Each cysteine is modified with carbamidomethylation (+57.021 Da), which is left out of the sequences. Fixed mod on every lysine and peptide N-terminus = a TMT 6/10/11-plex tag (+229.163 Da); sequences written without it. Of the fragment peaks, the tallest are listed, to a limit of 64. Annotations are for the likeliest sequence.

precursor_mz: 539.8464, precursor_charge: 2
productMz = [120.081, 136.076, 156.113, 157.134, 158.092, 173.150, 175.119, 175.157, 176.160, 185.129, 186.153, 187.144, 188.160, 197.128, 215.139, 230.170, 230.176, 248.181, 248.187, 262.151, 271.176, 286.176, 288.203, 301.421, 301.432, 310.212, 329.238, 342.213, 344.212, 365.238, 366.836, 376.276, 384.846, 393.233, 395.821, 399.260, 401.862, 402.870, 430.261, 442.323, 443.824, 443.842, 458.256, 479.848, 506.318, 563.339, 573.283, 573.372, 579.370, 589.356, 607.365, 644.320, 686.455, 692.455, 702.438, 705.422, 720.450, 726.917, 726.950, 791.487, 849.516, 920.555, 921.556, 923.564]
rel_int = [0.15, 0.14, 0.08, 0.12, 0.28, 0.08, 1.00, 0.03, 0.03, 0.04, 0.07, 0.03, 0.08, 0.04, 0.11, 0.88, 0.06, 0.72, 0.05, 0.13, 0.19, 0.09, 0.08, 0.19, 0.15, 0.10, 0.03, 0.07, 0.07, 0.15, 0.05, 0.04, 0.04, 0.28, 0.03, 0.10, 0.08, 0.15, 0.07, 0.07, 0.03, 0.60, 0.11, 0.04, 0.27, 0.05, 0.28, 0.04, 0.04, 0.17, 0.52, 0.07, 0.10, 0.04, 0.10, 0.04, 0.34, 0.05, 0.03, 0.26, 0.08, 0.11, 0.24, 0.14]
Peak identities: 175.119 -> y1, 230.170 -> tag ion, 607.365 -> b3, 720.450 -> b4, 158.092 -> y1-NH3, 393.233 -> b1, 506.318 -> b2, 791.487 -> b5, 271.176 -> y2-NH3, 589.356 -> b3-H2O, 365.238 -> a1, 136.076 -> immonium Y, 157.134 -> internal LA-CO, 215.139 -> internal LT, 702.438 -> b4-H2O, 686.455 -> y6, 399.260 -> internal LTLA, 286.176 -> internal TLA, 288.203 -> y2, 342.213 -> y3-NH3, 197.128 -> internal LT-H2O, 185.129 -> internal LA, 573.372 -> y5, 692.455 -> a4, 579.370 -> a3, 187.144 -> internal LT-CO
Top hit: YLTLAIR
Conf.: 0.99
Modified residues: only the fixed ones; Chemical formula: C48[13C]4H88N11[15N]O12; Calculated monoisotopic mass: 1077.6749 Da; Explained intensity: 55%; Backbone bonds with an ion: 6 of 6; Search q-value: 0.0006; Protein match: Repulsive guidance molecule B (Rgmb, Q7TQ33); Position in protein: 291-297; Organism: Mus musculus; Order not shown by the fragments: none

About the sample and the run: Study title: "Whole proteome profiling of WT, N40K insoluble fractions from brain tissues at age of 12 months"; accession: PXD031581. Material from Mus musculus was analysed. The sample: run type: fraction series; material: hippocampus; time: 12 months of age; extract: RIPA-insoluble fraction (8 M urea, 2% SDS); tmt mix: wild type and N40K transgenic; fraction: 32. Proteolytic enzyme: trypsin. Mass spectrometer Q Exactive HF, fragmentation HCD.